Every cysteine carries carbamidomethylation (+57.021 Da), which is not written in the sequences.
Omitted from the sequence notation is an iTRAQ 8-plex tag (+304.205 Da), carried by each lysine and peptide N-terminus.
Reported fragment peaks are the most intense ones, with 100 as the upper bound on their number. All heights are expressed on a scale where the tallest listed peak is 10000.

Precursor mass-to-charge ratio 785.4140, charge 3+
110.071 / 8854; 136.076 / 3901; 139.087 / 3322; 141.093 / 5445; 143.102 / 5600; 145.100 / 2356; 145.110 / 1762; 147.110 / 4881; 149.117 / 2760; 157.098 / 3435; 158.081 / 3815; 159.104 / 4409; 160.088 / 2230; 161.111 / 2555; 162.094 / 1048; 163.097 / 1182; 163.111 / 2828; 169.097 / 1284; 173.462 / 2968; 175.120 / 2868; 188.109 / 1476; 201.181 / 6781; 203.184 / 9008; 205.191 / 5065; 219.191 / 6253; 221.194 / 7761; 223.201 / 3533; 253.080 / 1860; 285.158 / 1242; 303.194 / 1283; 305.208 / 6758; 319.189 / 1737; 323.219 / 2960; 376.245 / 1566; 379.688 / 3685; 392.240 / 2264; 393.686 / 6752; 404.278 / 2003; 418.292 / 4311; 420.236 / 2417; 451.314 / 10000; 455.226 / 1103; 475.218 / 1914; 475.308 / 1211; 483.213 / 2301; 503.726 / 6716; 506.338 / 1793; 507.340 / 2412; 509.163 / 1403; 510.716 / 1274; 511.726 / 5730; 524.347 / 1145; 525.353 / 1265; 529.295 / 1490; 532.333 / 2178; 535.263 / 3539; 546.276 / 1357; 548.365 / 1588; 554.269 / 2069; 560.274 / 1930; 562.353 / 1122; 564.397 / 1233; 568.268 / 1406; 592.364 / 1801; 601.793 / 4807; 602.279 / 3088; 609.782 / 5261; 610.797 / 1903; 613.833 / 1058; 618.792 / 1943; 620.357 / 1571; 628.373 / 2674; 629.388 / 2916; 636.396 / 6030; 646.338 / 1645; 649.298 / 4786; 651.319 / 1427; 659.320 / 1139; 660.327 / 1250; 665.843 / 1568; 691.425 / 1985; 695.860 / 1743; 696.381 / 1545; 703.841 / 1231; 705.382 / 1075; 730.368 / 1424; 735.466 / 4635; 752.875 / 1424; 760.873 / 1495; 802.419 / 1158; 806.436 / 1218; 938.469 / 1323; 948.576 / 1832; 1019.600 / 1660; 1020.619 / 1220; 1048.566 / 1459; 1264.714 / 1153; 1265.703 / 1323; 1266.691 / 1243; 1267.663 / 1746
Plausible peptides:
#1 DDGGH[+15.9949]YGITVANVVGQK (0.25)
#2 none of these (0.75)
Neutral mass: 2353.220 Da
Peaks accounted for: 451.314 is y_1 | 636.396 is y_3 | 735.466 is y_4 | 948.576 is y_6 | 1019.600 is y_7 | 420.236 is b_1 | 535.263 is b_2 | 649.298 is b_4 | 483.213 is b_6^2 | 511.726 is b_7^2 | 568.268 is b_8^2 | 618.792 is b_9^2 | 703.841 is b_11^2 | 760.873 is b_12^2 | 562.353 is y_2-NH3 | 609.782 is b_9-H2O^2 | 659.320 is b_10-H2O^2 | 392.240 is a_1 | 110.071 is immonium H | 136.076 is immonium Y

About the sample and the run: The specimen is from Sus scrofa domesticus. Sample details: run type: fraction series; strain: Duroc x Landrace x Large White crossbred; material: longissimus dorsi skeletal muscle; multiplexed diets: control (1.31% lysine), lysine deficiency (0.83% lysine), lysine rescue, pooled reference; fraction: 14. Protein digestion was performed with trypsin. Fragment spectra were generated by HCD and measured on Orbitrap Fusion.